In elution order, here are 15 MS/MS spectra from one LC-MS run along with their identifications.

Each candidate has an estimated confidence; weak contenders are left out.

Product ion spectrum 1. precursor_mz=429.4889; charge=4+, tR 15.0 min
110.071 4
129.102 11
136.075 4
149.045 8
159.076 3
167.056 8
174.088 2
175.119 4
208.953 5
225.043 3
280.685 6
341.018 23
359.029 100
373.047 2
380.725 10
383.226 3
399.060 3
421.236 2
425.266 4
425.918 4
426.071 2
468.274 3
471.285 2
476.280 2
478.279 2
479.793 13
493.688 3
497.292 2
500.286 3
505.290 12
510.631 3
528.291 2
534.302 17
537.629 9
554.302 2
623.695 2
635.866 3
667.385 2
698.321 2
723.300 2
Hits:
- NSSRPSQVVAETRKR, secure, 99%
Chemical formula: C69H123N27O24; Mass error: +1.8 ppm; Protein match: Elongation factor 2 (EEF2, P13639); Order not fixed by the main ion series: P5-Q7, A10-E11, T12-K14
Ions assigned: y1 at 175.119 | y4 2+ at 280.685 | y6 2+ at 380.725 | y8 2+ at 479.793 | y11 2+ at 635.866 | y12 3+ at 476.280 | y13 3+ at 505.290 | y14 3+ at 534.302 | y8-NH3 2+ at 471.285 | a2 at 174.088

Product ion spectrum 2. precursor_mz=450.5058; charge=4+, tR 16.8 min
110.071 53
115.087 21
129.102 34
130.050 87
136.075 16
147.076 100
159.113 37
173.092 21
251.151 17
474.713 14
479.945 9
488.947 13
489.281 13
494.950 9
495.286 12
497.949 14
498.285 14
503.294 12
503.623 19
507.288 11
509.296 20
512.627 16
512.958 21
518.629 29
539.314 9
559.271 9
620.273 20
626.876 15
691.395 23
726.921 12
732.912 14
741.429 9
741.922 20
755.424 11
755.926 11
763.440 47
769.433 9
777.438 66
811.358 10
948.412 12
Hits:
- KRHNYVRKVAETAVQ, probable, 90%
Chemical formula: C78H131N27O22; Mass error: -1.2 ppm; Protein match: Eukaryotic peptide chain release factor subunit 1 (ETF1, P62495); Order not fixed by the main ion series: K1-A10
Ions assigned: y1 at 147.076 | b10 2+ at 626.876 | b11 2+ at 691.395 | b12 2+ at 741.922 | b12 3+ at 494.950 | b13 2+ at 777.438 | b13 3+ at 518.629 | y1-NH3 at 130.050 | b12-H2O 2+ at 732.912 | int(TA) at 173.092 | imm(H) at 110.071 | imm(Y) at 136.075 | b12 3+ isotope at 495.286

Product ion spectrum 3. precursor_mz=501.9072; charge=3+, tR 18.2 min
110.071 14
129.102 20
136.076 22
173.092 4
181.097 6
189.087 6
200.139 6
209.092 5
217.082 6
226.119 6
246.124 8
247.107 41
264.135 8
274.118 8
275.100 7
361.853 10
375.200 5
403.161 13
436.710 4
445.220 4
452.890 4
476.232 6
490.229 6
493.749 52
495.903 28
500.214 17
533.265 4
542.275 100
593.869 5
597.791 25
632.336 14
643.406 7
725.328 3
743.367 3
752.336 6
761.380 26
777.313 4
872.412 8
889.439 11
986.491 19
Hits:
- QYEPPQEEKRAE, secure, 99%
Chemical formula: C64H98N18O24; Mass error: -0.2 ppm; Protein match: c-Myc-binding protein (MYCBP, Q99417); Order not fixed by the main ion series: Q1-E3, E8-K9, R10-E12
Ions assigned: y3 at 375.200 | y5 at 632.336 | y6 at 761.380 | y7 at 889.439 | y7 2+ at 445.220 | y8 at 986.491 | y8 2+ at 493.749 | y9 2+ at 542.275 | y9 3+ at 361.853 | y6-H2O at 743.367 | y7-NH3 at 872.412 | y7-NH3 2+ at 436.710 | y9-H2O 2+ at 533.265 | y10-H2O 2+ at 597.791 | b2-H2O at 274.118 | b2-NH3 at 275.100 | b3-H2O at 403.161 | b4-H2O at 500.214 | b6-H2O at 725.328 | a2 at 264.135 | precursor-H2O 3+ at 495.903 | int(PQ) at 226.119 | imm(Y) at 136.076

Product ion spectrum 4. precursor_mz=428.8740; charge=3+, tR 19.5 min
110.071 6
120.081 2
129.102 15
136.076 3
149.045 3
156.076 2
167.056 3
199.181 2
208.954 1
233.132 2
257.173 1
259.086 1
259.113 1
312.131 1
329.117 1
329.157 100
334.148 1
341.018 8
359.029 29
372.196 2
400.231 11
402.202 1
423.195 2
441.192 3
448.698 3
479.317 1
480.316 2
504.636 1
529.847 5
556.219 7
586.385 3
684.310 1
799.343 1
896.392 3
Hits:
- KM[+15.9949]LPDKDCRY, probable, 90%
Chemical formula: C54H89N15O17S2; Mass error: -0.0 ppm; Protein match: Cofilin-1 (CFL1, P23528); Order not fixed by the main ion series: K1-L3, C8-Y10
Ions assigned: y3 at 441.192 | y4 at 556.219 | y5 at 684.310 | y6 at 799.343 | y7 at 896.392 | y7 2+ at 448.698 | y5-NH3 2+ at 334.148 | b2-NH3 at 259.113 | b3-NH3 at 372.196 | precursor-NH3 3+ at 423.195 | imm(Y) at 136.076

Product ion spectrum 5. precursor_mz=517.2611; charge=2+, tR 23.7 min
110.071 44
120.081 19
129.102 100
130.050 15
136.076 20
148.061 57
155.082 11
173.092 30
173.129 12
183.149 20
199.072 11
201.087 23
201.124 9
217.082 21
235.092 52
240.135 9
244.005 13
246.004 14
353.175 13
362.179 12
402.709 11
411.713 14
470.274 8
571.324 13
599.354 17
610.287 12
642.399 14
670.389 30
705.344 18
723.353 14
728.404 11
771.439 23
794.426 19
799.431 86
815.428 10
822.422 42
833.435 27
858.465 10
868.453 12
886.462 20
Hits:
- AELRTVESE, secure, 99%
Chemical formula: C42H72N12O18; Mass error: -1.1 ppm; Protein match: Proteasome activator complex subunit 3 (PSME3, P61289); Order not fixed by the main ion series: A1-E2, L3-R4
Ions assigned: y1 at 148.061 | y2 at 235.092 | y7 at 833.435 | b2 at 201.087 | b4 at 470.274 | b5 at 571.324 | b6 at 670.389 | b7 at 799.431 | b8 at 886.462 | y1-H2O at 130.050 | y2-H2O at 217.082 | y7-H2O at 815.428 | b8-H2O at 868.453 | a2 at 173.092 | a7 at 771.439 | a8 at 858.465 | int(TV-CO) at 173.129 | int(TV) at 201.124

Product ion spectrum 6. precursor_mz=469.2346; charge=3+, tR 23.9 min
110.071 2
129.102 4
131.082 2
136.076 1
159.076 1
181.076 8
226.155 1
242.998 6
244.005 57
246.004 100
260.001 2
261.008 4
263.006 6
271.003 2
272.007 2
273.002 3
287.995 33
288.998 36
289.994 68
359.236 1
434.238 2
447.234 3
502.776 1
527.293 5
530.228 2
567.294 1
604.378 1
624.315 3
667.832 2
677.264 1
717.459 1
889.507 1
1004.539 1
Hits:
- ASNEDGDIKRIST, probable, 90%
Chemical formula: C56H96N18O24; Mass error: -1.8 ppm; Protein match: SUMO-activating enzyme subunit 2 (UBA2, Q9UBT2); Order not fixed by the main ion series: G6-D7, K9-T13
Ions assigned: y5 at 604.378 | y6 at 717.459 | y6 2+ at 359.236 | y8 at 889.507 | y9 at 1004.539 | y9 2+ at 502.776 | y10 2+ at 567.294 | y11 2+ at 624.315 | y12 2+ at 667.832 | b2 at 159.076 | a2 at 131.082

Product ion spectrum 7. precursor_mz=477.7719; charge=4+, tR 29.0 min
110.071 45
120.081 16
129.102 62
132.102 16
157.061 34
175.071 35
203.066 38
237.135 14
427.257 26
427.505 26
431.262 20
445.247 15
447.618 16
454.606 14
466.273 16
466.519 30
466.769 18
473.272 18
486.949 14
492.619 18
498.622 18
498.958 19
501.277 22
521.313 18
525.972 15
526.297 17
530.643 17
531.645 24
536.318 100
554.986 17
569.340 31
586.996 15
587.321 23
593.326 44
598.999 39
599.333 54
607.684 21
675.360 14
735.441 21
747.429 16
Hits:
- SDVHEVRKVLGEKGKNI, secure, 99%
Chemical formula: C82H142N26O26; Mass error: -0.2 ppm; Protein match: Pyruvate kinase PKM (PKM, P14618); Order not fixed by the main ion series: V6-E12, G14-K15
Ions assigned: y1 at 132.102 | y4 at 431.262 | y12 3+ at 447.618 | y13 2+ at 735.441 | y14 3+ at 536.318 | y15 3+ at 569.340 | y15 4+ at 427.257 | y16 3+ at 607.684 | b2 at 203.066 | b12 2+ at 675.360 | b15 3+ at 554.986 | a2 at 175.071 | precursor-H2O 4+ at 473.272 | imm(H) at 110.071 | y15 4+ isotope at 427.505

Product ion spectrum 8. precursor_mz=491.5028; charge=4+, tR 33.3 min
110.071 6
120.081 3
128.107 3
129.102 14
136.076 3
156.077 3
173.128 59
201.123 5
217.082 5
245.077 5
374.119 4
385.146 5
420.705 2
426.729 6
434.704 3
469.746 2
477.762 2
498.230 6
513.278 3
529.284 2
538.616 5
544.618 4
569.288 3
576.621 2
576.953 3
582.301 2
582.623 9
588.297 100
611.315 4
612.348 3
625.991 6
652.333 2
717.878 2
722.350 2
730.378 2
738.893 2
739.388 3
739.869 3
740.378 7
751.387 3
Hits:
- SIGARSQSARTYLERHM, probable, 90%
Chemical formula: C81H135N29O26S; Mass error: -1.7 ppm; Protein match: Proteasome subunit alpha type-1 (PSMA1, P25786); Order not fixed by the main ion series: A4-R5, S6-M17
Ions assigned: y12 2+ at 739.869 | y14 3+ at 569.288 | y15 3+ at 588.297 | y16 3+ at 625.991 | y16 4+ at 469.746 | b2 at 201.123 | a2 at 173.128 | imm(H) at 110.071 | imm(Y) at 136.076

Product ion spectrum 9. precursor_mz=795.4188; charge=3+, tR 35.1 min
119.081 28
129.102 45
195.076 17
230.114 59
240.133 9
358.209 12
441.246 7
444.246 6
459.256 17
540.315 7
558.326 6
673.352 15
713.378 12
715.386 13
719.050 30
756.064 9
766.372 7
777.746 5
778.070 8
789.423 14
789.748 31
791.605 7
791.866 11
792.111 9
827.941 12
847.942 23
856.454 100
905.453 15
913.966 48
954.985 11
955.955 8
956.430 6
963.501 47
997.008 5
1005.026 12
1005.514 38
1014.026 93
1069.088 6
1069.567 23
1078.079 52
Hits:
- TQKTVDGPSGKLWRDGRGALQN, probable, 90%
Chemical formula: C101H166N34O33; Mass error: -0.5 ppm; Protein match: Glyceraldehyde-3-phosphate dehydrogenase (GAPDH, P04406); Order not fixed by the main ion series: T1-Q2, P8-D15, G16-N22
Ions assigned: y7 at 715.386 | y15 2+ at 827.941 | y16 2+ at 856.454 | y17 2+ at 913.966 | y18 2+ at 963.501 | y19 2+ at 1014.026 | y20 2+ at 1078.079 | y20 3+ at 719.050 | b2 at 230.114 | b3 at 358.209 | b4 at 459.256 | b5 at 558.326 | b6 at 673.352 | y16-NH3 2+ at 847.942 | y17-NH3 2+ at 905.453 | y18-NH3 2+ at 954.985 | y19-H2O 2+ at 1005.026 | y19-NH3 2+ at 1005.514 | y20-NH3 2+ at 1069.567 | b4-H2O at 441.246 | b5-H2O at 540.315 | precursor-H2O 3+ at 789.423 | precursor-NH3 3+ at 789.748 | int(KTVD) at 444.246

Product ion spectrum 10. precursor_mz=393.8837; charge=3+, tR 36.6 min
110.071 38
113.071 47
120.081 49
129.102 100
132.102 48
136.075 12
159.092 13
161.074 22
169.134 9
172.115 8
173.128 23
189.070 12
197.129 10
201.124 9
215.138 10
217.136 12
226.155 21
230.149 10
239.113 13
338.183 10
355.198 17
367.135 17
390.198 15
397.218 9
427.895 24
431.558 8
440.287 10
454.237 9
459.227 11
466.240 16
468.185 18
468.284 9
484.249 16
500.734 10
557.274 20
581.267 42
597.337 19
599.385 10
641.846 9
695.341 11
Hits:
- LTHNDPKELL, probable, 90%
Chemical formula: C52H86N14O17; Mass error: -0.2 ppm; Protein match: Glutamate--cysteine ligase regulatory subunit (GCLM, P48507); Order not fixed by the main ion series: L1-T2, H3-N4, P6-L9
Ions assigned: y1 at 132.102 | b2 at 215.138 | b4 at 466.240 | b5 at 581.267 | b2-H2O at 197.129 | b8-H2O 2+ at 459.227 | int(PKE) at 355.198 | int(HND) at 367.135 | int(THND) at 468.185 | int(PKEL) at 468.284 | imm(H) at 110.071

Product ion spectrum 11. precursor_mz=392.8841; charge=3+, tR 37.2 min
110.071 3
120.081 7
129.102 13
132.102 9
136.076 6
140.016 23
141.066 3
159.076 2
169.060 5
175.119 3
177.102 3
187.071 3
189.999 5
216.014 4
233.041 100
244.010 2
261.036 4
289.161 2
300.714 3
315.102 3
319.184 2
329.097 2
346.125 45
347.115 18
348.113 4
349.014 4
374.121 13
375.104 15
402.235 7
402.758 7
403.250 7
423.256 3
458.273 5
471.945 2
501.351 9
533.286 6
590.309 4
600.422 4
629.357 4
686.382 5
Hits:
- EGGEGFVVKVR, probable, 90%
Chemical formula: C52H85N15O16; Mass error: +0.5 ppm; Protein match: Heterogeneous nuclear ribonucleoprotein H (HNRNPH1, P31943); Order not fixed by the main ion series: E1-G2, G3-E4, G5-F6, V8-V10
Ions assigned: y1 at 175.119 | y4 at 501.351 | y5 at 600.422 | y5 2+ at 300.714 | y7 2+ at 402.758 | b2 at 187.071 | y8-H2O 2+ at 458.273 | b2-H2O at 169.060 | a2 at 159.076 | imm(F) at 120.081

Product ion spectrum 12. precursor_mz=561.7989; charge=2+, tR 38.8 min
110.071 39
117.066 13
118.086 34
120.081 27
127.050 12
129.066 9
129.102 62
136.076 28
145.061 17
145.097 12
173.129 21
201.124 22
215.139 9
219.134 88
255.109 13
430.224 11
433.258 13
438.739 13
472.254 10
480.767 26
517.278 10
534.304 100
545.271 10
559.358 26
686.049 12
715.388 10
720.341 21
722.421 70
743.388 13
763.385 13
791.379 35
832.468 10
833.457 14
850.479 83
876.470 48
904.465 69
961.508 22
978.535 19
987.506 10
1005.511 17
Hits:
- GSQQYRALTV, secure, 99%
Chemical formula: C48H79N15O16; Mass error: +0.3 ppm; Order not fixed by the main ion series: G1-S2
Ions assigned: y1 at 118.086 | y2 at 219.134 | y5 at 559.358 | y6 at 722.421 | y7 at 850.479 | y8 at 978.535 | b2 at 145.061 | b6 at 720.341 | b7 at 791.379 | b8 at 904.465 | b9 at 1005.511 | y2-H2O at 201.124 | y7-H2O at 832.468 | y7-NH3 at 833.457 | y8-NH3 at 961.508 | y8-H2O 2+ at 480.767 | b2-H2O at 127.050 | b3-H2O at 255.109 | b9-H2O at 987.506 | a2 at 117.066 | a7 at 763.385 | a8 at 876.470 | int(LT) at 215.139 | imm(Y) at 136.076

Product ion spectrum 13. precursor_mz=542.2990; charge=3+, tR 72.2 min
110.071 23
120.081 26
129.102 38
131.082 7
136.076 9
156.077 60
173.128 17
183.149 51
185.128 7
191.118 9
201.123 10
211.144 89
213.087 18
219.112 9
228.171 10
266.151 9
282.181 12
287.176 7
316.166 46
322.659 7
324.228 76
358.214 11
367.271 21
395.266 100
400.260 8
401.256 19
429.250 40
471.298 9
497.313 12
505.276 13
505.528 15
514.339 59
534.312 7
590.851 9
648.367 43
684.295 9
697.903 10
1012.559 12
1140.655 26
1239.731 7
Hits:
- [+42.0106]-STVDLARVGACILKH, probable, 90%
Chemical formula: C70H121N21O21S; Mass error: -0.9 ppm; Protein match: Prostamide/prostaglandin F synthase (PRXL2B, Q8TBF2); Order not fixed by the main ion series: S1-T2, A6-K14
Ions assigned: y1 at 156.077 | y10 2+ at 534.312 | y11 2+ at 590.851 | y12 2+ at 648.367 | y13 2+ at 697.903 | b2-H2O at 213.087 | imm(H) at 110.071

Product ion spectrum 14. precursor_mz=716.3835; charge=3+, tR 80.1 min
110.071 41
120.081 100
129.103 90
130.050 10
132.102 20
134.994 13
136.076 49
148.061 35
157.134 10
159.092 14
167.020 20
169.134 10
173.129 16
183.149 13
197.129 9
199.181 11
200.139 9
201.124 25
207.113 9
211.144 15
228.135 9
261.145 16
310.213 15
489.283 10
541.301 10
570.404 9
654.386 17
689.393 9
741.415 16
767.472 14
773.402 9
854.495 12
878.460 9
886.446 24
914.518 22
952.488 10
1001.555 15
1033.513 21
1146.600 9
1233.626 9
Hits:
- KVNFPENGFLSPDKLSLLE, probable, 90%
Chemical formula: C99H155N23O30; Mass error: -1.1 ppm; Protein match: DnaJ homolog subfamily A member 1 (DNAJA1, P31689); Order not fixed by the main ion series: K1-F4, P5-G8, P12-L17
Ions assigned: y1 at 148.061 | y2 at 261.145 | y8 at 914.518 | y9 at 1001.555 | b4 at 489.283 | b8 at 886.446 | b9 at 1033.513 | b10 at 1146.600 | b11 at 1233.626 | y1-H2O at 130.050 | b2-NH3 at 211.144 | b16-H2O 2+ at 878.460 | int(PDKLS) at 541.301 | int(PDKLSL) at 654.386 | imm(F) at 120.081

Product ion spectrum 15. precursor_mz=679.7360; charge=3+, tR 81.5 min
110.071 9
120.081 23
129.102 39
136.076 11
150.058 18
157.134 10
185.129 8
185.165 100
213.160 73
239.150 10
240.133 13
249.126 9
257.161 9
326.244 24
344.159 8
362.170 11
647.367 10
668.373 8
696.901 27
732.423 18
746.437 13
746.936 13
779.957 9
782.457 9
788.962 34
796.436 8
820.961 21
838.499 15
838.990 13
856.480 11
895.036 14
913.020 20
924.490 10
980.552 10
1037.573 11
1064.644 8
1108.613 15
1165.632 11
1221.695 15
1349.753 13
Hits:
- LVLAPTRELAQQIQKVVM, probable, 90%
Chemical formula: C91H161N25O25S; Mass error: +2.2 ppm; Protein match: Eukaryotic initiation factor 4A-I (EIF4A1, P60842); Order not fixed by the main ion series: L1-V2, P5-A10, Q11-V16
Ions assigned: y1 at 150.058 | y2 at 249.126 | y14 2+ at 820.961 | y15 2+ at 856.480 | y16 2+ at 913.020 | b2 at 213.160 | b3 at 326.244 | b10 at 1064.644 | b16 2+ at 895.036 | a2 at 185.165 | int(LA-CO) at 157.134 | int(LA) at 185.129 | int(QK) at 257.161 | int(PTRELA) at 668.373

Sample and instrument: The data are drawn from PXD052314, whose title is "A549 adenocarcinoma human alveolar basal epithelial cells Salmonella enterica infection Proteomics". Species in the dataset: Escherichia coli and Homo sapiens. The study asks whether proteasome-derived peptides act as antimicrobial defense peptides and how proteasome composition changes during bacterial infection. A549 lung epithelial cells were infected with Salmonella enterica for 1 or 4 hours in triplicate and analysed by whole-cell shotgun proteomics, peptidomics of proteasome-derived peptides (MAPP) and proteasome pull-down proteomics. These are peptides measured without any protease digest. Setup: Orbitrap Exploris 480, HCD.